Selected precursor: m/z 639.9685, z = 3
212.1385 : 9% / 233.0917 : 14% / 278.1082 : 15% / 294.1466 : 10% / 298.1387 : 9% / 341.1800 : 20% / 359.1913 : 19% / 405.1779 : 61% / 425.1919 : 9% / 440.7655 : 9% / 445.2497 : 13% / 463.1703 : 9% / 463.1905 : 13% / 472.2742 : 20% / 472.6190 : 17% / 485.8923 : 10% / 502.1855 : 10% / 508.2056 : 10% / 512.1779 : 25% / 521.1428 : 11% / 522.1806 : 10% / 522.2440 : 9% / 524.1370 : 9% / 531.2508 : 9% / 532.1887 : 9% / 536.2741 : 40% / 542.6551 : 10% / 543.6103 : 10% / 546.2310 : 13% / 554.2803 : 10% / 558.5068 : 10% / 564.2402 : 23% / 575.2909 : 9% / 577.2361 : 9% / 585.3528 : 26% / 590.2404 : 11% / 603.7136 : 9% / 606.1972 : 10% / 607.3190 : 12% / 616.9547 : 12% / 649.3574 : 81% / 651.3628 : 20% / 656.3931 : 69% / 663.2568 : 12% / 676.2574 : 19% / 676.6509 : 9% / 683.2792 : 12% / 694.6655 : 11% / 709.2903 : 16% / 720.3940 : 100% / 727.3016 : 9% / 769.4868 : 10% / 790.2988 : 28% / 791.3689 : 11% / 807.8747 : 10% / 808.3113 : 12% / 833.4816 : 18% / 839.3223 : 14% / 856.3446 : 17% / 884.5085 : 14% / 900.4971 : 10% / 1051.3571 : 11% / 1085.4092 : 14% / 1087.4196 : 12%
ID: YNANTYENDIALIEM[Oxidation]K
Chance of being right: 99%
Lower-ranked matches: none in contention
PTMs: oxidation on M15 | Formula: C83H128N20O30S | Theoretical neutral mass: 1916.8826 Da | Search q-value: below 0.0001
Peak identities:
294.15: y2
536.27: y4
649.36: y5
720.39: y6
833.48: y7
463.19: b4
564.24: b5
727.30: b6
856.34: b7
1085.41: b9
359.19: y3-CH4SO
405.18: y3-H2O
472.27: y4-CH4SO
656.39: y6-CH4SO
884.51: y8-CH4SO
546.23: b5-H2O
709.29: b6-H2O
839.32: b7-NH3
508.21: int NTYE
522.18: int YEND

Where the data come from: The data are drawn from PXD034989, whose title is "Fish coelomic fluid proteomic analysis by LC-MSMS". The proteins underwent trypsin digestion. Note that the instrument was timsTOF Pro.